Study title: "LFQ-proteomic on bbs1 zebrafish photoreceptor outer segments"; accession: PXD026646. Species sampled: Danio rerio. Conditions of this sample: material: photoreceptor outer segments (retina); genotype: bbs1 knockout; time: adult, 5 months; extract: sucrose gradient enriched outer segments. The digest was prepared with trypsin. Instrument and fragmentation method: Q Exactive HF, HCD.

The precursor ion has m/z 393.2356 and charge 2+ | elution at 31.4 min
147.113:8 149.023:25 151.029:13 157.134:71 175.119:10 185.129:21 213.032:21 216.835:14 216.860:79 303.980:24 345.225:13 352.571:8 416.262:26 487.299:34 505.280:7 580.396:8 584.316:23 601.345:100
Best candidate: ALNAALGR, probability 99%
Modified residues: none
Theoretical neutral mass: 784.4555 Da
Mass error: +1.4 ppm
Share of listed intensity explained: 59%
Bonds covered: 5 of 7
Protein match: Aminoacyl tRNA synthase complex-interacting multifunctional protein 2 (aimp2, Q7T3C0)
Location: 260-267
Organism: Danio rerio
Order not fixed by the main ion series: A1-L2, L6-G7
Matched peaks:
157.134	a(2)
175.119	y(1)
185.129	b(2)
345.225	y(3)
416.262	y(4)
487.299	y(5)
584.316	y(6)-NH3
601.345	y(6)